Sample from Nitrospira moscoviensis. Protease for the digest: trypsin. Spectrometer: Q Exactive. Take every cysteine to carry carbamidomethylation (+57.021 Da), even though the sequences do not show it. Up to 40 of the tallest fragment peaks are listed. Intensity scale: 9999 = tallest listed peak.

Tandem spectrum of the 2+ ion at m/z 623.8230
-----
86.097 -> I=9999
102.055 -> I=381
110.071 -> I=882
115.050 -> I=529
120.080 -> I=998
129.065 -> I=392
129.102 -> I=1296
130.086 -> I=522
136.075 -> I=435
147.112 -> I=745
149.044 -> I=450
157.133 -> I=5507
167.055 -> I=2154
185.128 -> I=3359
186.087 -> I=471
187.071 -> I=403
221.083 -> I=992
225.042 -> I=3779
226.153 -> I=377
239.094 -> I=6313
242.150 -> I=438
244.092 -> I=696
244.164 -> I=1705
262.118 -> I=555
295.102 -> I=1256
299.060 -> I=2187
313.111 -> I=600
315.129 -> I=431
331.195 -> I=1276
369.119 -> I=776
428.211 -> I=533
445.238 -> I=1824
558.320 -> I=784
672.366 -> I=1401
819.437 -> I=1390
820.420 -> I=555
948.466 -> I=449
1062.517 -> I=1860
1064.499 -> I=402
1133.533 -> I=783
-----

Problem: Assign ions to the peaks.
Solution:
147.11: y1 +K
244.16: y2 +P
331.20: y3 +S
445.24: y4 +N
558.32: y5 +I
672.37: y6 +N
819.44: y7 +F
948.47: y8 +E
1062.52: y10 +GG
185.13: b2 +LA
242.15: b3 +G
428.21: b5 +GE
129.10: y1-H2O
130.09: y1-NH3
226.15: y2-H2O
157.13: a2
115.05: internal GG
129.07: internal AG
186.09: internal AGG
187.07: internal GE
244.09: internal GGE
262.12: internal FN
315.13: internal AGGE
86.10: Imm-L/I
102.06: Imm-E
120.08: Imm-F

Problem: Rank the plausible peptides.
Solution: LAGGEFNINSPK
Est. probability: 99%
Alternatives: -

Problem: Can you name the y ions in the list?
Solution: y1, y2, y3, y4, y5, y6, y7, y8 and y10.

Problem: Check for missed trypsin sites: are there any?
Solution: The peptide contains none.